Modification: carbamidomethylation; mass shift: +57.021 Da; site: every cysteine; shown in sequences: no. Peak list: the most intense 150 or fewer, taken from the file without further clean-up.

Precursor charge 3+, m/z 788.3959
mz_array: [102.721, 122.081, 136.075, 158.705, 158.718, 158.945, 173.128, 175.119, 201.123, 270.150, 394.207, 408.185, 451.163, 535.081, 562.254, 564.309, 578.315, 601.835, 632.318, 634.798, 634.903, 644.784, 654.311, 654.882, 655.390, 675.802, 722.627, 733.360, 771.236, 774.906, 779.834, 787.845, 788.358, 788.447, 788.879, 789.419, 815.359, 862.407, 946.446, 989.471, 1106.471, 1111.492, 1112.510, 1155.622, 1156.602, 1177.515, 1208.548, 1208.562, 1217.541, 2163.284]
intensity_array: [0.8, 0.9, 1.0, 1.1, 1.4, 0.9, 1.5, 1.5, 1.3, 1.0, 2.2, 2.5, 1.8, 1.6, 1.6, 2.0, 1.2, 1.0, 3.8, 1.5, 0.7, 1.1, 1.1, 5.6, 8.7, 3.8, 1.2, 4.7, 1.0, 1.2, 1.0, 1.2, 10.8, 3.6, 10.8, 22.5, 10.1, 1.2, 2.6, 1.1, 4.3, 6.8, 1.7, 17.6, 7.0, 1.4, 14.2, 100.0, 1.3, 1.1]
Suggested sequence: GPKGEGAGPPPPLPPAQPGAEGGGDR
Probability correct: 60%
Runners-up: anything else (confidence 40%)
What each peak is:
175.119  y1
394.207  internal PPAQ
408.185  y9++
578.315  b13++
654.311  b8
733.360  b9-H2O
774.906  b17++
815.359  y9
1111.492  y12
1155.622  b13
1208.562  y13

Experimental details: Sampled organism(s): Homo sapiens. Recorded for this sample: strain: HCT116; material: cells; treatment: DSP crosslinking; extract: immunoprecipitation, on-bead tryptic digest. Digest: trypsin. The mass spectrometer used for acquisition was Q Exactive Plus. Charge deconvolution was applied to those fragments whose charge was readable.